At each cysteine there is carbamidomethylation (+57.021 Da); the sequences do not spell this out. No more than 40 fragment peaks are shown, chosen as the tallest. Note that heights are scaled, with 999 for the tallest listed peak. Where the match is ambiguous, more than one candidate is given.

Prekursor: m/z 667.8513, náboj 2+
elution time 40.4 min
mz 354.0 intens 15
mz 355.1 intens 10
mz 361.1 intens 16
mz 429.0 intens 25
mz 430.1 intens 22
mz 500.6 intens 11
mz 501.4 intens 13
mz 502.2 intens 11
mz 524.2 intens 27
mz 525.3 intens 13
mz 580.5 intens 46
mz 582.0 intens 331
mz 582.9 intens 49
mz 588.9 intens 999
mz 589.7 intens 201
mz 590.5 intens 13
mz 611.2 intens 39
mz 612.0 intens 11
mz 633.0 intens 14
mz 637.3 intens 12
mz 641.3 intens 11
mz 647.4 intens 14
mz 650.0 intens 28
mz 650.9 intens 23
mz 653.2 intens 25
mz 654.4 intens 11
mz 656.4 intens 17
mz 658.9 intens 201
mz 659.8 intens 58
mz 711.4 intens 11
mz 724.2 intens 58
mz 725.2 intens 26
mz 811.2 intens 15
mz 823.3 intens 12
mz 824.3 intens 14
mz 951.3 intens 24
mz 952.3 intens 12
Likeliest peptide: ASPQQVAEYTLK (confidence 0.99)
Molecular formula: C59H95N15O20
Matched intensity: 59%
Cleavages seen: 5 of 11
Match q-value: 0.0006
Neutral mass: 1333.688 Da
What each peak is:
- y(4), 524.2
- y(4) 13C, 525.3
- y(10)²⁺, 588.9
- b(6), 611.2
- b(6) 13C, 612.0
- y(5), 653.2
- p-H2O²⁺, 658.9
- y(6), 724.2
- y(6) 13C, 725.2
- y(8), 951.3
- y(8) 13C, 952.3

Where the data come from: Digestion was done with trypsin. The technique used to fragment the peptides was CID. Low-resolution MS/MS; allow 0.5 m/z on fragment masses.